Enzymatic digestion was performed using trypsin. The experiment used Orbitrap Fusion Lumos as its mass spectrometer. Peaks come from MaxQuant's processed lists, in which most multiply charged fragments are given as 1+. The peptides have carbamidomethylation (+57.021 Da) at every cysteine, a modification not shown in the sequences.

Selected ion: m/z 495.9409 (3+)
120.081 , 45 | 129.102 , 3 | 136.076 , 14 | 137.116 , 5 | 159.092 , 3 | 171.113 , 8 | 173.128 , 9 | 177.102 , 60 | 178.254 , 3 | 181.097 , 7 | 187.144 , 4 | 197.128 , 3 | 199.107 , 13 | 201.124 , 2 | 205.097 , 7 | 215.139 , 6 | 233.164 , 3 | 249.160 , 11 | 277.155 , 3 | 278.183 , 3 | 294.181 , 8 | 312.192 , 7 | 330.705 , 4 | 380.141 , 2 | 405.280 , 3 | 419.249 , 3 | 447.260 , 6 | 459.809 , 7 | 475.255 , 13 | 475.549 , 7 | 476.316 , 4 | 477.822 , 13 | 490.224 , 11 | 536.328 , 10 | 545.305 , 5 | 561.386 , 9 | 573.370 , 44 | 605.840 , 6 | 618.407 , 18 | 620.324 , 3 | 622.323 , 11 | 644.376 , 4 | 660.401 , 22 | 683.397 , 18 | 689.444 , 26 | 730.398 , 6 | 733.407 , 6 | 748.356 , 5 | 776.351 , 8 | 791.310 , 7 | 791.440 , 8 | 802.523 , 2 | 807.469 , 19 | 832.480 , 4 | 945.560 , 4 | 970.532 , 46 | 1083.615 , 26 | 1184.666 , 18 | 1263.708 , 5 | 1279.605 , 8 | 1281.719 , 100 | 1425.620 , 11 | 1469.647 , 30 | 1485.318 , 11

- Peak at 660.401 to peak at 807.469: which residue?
  The peaks are 147.068 apart, matching phenylalanine (F) with residue mass 147.068.

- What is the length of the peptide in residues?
  Its length is 13 residues.

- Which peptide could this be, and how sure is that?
  GFPTIYFSPANK(+8)K(+8) (almost certain)

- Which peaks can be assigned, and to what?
  imm(F) 120.08, imm(Y) 136.08, y1-H2O+ 137.12, int. PT-CO 171.11, a2+ 177.10, int. PT-H2O 181.10, int. TI-CO 187.14, int. TI-H2O 197.13, int. PT 199.11, b2+ 205.10, int. TI 215.14, int. IY-CO 249.16, int. IY 277.16, int. PTI-H2O 294.18, int. PTI 312.19, y6++ 330.71, y3+ 405.28, int. PANK(+8) 419.25, int. PTIY 475.26, y4+ 476.32, y5+ 573.37, int. PTIYF 622.32, y6+ 660.40, y7+ 807.47, y8+ 970.53, y9+ 1083.62, y10+ 1184.67, y11-H2O+ 1263.71, y11+ 1281.72

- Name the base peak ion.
  The identity of the m/z 1281.719 peak is y11+: the last 11 residues (PTIYFSPANKK), charge 1+.